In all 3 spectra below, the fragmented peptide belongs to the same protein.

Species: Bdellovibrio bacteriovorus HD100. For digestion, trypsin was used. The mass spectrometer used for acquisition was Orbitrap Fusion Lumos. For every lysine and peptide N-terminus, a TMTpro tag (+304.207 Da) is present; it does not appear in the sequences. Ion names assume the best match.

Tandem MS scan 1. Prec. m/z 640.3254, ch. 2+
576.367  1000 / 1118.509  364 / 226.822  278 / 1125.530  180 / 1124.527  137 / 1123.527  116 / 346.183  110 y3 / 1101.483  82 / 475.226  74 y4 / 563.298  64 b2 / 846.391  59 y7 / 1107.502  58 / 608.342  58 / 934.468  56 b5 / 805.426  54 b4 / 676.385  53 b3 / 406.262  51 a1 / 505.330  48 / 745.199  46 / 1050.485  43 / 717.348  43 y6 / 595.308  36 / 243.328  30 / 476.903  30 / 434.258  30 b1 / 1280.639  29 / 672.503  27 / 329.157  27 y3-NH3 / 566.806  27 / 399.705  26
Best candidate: EEIEENGR
Estimated probability: 0.99
Not ruled out: none close

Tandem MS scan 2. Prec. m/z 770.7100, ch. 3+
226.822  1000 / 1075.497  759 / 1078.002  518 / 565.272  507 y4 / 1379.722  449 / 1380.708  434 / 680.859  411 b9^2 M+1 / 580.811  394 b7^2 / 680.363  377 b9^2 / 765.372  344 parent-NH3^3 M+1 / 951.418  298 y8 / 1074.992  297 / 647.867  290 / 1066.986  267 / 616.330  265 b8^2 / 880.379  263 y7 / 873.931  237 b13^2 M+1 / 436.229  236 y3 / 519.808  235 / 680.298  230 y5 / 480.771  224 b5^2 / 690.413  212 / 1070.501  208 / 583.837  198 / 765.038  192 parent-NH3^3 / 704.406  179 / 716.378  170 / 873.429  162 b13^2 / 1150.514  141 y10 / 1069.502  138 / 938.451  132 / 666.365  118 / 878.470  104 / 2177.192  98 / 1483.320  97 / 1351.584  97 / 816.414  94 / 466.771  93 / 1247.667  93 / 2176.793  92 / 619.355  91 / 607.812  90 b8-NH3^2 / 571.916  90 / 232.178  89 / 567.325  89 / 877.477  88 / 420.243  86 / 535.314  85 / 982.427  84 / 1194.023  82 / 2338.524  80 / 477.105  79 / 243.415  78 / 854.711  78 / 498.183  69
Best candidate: RFHSQAEAQAAEDEFNR
Estimated probability: 0.99
Not ruled out: none close

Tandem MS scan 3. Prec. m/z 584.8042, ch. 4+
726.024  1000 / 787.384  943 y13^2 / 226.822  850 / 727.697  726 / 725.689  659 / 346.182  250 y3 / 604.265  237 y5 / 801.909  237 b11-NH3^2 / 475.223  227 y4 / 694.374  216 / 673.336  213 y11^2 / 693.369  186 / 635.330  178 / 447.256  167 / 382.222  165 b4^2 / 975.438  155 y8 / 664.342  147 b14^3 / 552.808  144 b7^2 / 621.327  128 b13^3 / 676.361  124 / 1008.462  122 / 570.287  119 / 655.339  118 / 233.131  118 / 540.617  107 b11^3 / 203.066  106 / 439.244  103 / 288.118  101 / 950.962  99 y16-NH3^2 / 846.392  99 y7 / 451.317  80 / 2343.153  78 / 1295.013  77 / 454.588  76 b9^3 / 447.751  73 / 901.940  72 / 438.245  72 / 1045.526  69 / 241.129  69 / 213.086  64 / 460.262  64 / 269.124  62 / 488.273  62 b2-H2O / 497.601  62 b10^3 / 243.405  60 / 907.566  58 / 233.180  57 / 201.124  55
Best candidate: NSTRPMLTREEIEENGR
Estimated probability: 0.99
Not ruled out: none close

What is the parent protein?
Tyrosine--tRNA ligase (tyrS, Q6MNQ2).

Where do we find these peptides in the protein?
NSTRPMLTREEIEENGR (90-106), EEIEENGR (99-106), RFHSQAEAQAAEDEFNR (303-319).

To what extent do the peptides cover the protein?
Of 405 residues, they cover 34 (8%).